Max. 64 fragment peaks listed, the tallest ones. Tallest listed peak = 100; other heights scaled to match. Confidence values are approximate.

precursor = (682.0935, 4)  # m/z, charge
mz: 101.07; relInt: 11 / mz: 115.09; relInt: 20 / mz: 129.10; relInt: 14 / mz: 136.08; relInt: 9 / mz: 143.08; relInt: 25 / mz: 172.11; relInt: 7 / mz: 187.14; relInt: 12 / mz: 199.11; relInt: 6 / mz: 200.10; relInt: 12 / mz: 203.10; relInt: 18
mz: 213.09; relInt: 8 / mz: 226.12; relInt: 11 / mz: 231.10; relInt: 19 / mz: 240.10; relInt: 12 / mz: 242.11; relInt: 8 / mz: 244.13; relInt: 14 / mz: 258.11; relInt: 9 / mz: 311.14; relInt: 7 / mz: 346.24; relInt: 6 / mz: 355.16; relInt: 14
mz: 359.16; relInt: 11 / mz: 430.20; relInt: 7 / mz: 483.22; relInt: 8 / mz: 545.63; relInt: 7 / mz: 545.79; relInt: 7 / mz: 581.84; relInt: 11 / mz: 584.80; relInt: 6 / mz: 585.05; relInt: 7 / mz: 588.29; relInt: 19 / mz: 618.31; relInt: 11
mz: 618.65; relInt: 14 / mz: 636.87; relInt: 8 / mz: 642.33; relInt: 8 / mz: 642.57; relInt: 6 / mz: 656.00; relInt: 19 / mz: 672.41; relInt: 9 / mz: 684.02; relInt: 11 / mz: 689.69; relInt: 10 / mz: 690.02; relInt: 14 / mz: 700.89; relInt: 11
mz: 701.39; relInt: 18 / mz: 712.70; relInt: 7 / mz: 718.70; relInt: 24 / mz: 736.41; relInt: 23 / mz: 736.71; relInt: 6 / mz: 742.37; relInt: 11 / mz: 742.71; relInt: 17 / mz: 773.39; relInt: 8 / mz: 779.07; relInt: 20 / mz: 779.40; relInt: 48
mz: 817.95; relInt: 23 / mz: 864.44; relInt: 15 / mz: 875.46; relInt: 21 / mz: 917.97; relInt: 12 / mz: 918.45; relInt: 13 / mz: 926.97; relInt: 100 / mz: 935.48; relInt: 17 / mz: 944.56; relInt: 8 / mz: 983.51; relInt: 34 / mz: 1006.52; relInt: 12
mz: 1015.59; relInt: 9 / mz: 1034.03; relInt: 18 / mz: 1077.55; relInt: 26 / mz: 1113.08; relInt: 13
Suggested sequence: AATEQASTICDYAQEKGEVIRDKAK
Estimated confidence: almost certain, 99%
Lower-ranked matches: none
Modifications: none; Precursor mass error: +2.2 ppm; Intensity explained: 73%; Bond coverage: 14 of 24; Protein match: DUF883 domain-containing protein (Amuc_0162, B2ULW2); Location: 49-73; Organism: Akkermansia muciniphila; Observed mass: 2724.345 Da; Order not fixed by the main ion series: E4-Q5, E15-K16, G17-D22, K23-K25
Fragment matches: 101.07 Imm-Q; 115.09 a2; 129.10 y1-H2O; 136.08 Imm-Y; 143.08 b2; 172.11 QA-CO internal; 200.10 QA internal; 203.10 TE-CO internal; 213.09 TE-H2O internal; 226.12 b3-H2O; 231.10 TE internal; 240.10 EQ-H2O internal; 244.13 b3; 258.11 EQ internal; 346.24 y3; 355.16 b4-H2O; 359.16 TEQ internal; 430.20 ATEQ internal; 483.22 b5-H2O; 545.63 y14^3; 618.31 y16^3; 618.65 y16^3 isotope; 636.87 y11^2; 656.00 y17^3; 689.69 y18^3; 690.02 y18^3 isotope; 700.89 y12^2; 701.39 y12^2 isotope; 718.70 y19^3; 736.41 y13^2; 742.37 y20^3; 742.71 y20^3 isotope; 817.95 y14^2; 875.46 y15^2; 917.97 y16-H2O^2; 918.45 y16-NH3^2; 926.97 y16^2; 983.51 y17^2; 1015.59 y9; 1034.03 y18^2; 1077.55 y19^2; 1113.08 y20^2

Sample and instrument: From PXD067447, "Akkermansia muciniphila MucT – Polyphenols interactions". The sample is from Akkermansia muciniphila ATCC BAA-835. Recorded for this sample: strain: MucT (ATCC BAA-835); material: cells; medium: basal medium; treatment: vehicle control; time: 12 h. Proteolysis: trypsin. Fragment spectra were generated by HCD and measured on Orbitrap Exploris 480.